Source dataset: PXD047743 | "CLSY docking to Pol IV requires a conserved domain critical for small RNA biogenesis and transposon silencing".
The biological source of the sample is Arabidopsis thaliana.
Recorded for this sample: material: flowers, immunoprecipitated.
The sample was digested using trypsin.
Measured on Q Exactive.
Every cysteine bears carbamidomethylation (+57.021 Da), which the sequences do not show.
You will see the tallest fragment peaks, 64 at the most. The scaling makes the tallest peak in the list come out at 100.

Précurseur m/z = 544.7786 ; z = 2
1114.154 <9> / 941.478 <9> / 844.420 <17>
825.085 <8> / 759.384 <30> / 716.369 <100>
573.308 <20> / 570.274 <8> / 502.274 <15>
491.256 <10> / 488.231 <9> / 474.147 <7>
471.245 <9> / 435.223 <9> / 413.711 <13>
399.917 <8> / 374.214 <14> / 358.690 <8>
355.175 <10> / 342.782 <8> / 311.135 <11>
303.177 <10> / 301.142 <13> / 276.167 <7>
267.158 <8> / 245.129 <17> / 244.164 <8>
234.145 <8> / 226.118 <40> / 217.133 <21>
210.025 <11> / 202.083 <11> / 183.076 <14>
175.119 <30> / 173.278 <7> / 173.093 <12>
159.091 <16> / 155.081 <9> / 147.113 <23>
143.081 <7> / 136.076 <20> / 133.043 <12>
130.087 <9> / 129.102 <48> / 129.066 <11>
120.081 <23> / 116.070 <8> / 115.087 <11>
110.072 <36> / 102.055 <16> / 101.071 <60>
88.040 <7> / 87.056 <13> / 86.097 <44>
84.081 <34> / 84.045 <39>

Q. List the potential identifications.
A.
1. FPQPQTSQR - secure, 99%

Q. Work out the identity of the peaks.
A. 175.119 = y1, 303.177 = y2, 491.256 = y4, 716.369 = y6, 358.690 = y6^2+, 844.420 = y7, 941.478 = y8, 471.245 = y8^2+, 245.129 = b2, 413.711 = y7-H2O^2+, 355.175 = b3-H2O, 217.133 = a2, 84.045 = imm(Q-NH3), 101.071 = imm(Q), 120.081 = imm(F)

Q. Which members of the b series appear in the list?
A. b2.

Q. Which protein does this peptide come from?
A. ABC transporter D family member 1 (ABCD1, Q94FB9), residues 730 to 738 (not unique: other genes encoding it, 3).